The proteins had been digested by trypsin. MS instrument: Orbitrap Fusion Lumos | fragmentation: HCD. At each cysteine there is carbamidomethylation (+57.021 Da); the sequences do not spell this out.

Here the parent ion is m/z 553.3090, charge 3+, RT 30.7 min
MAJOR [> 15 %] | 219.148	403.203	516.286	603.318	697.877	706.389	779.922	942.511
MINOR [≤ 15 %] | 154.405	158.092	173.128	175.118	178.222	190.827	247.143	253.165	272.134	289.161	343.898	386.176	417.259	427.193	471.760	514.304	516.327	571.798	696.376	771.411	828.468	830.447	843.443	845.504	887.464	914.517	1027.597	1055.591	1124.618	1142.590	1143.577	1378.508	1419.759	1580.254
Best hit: VFLRPGTGNISINNR [0.99]
Modified residues: none
Theoretical neutral mass: 1656.9060 Da
Bonds covered: 11 of 14
Measured neutral mass: 1656.905 Da
Fragment assignments: y1 +R (175.12); y2 +N (289.16); y3 +N (403.20); y4 +I (516.29); y5 +S (603.32); y7 +NI (830.45); y8 +G (887.46); y11 +PGT (1142.59); y11++ (571.80); y13++ +LR (706.39); y14++ +F (779.92); b2 +VF (247.14); b4 +LR (516.33); b8 (828.47); b9 +N (942.51); b9++ (471.76); b10 +I (1055.59); y1-NH3 (158.09); y2-NH3 (272.13); y3-NH3 (386.18); y13-NH3++ (697.88); y14-NH3++ (771.41); b11-H2O (1124.62); a2 (219.15); a9 (914.52); a10 (1027.60); internal FLR (417.26); internal PGTGN (427.19)